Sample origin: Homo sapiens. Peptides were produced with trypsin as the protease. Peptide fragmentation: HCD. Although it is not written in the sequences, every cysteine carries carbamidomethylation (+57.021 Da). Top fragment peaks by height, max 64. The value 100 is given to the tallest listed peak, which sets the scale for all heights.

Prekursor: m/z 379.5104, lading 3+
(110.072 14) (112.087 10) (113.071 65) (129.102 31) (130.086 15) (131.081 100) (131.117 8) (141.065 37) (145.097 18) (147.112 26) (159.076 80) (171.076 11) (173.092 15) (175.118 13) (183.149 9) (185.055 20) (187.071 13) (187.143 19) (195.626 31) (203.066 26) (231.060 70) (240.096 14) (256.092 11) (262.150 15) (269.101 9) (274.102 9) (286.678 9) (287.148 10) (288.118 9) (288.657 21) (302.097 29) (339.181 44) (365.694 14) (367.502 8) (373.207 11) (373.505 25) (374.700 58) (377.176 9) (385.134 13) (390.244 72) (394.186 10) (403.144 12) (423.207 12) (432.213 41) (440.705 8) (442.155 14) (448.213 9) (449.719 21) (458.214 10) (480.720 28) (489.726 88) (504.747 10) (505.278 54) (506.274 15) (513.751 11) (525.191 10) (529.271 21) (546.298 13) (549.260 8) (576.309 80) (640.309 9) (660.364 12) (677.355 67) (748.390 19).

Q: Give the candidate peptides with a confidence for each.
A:
- GTDDATADSRK - 0.99

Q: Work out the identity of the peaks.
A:
mz,ion
112.087,immonium R-17
129.102,y1-18
130.086,y1-17
131.081,a2
141.065,b2-18
145.097,internal-AT-28
147.112,y1
159.076,b2
173.092,internal-AT
185.055,internal-DS-18
187.071,internal-DA
195.626,y3^2+
203.066,internal-DS
231.060,internal-DD
256.092,b3-18
274.102,b3
288.118,internal-DAT
288.657,y5^2+
302.097,internal-DDA
339.181,y6^2+
365.694,y7-18^2+
373.505,p-18^3+
374.700,y7^2+
390.244,y3
403.144,internal-TDDA
423.207,y8-18^2+
432.213,y8^2+
442.155,b5-18
480.720,y9-18^2+
489.726,y9^2+
576.309,y5
677.355,y6
748.390,y7

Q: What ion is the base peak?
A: m/z 131.081 = a2; the first 2 residues (GT), charge 1+, minus CO.

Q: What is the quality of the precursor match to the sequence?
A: The calculated value is m/z 379.5108, and the resulting error is -1.0 ppm.

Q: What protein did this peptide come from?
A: Dipeptidyl peptidase 4 (DPP4, P27487), residues 31 to 41.

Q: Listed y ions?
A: y1, y3, y5, y6, y7, y8 and y9.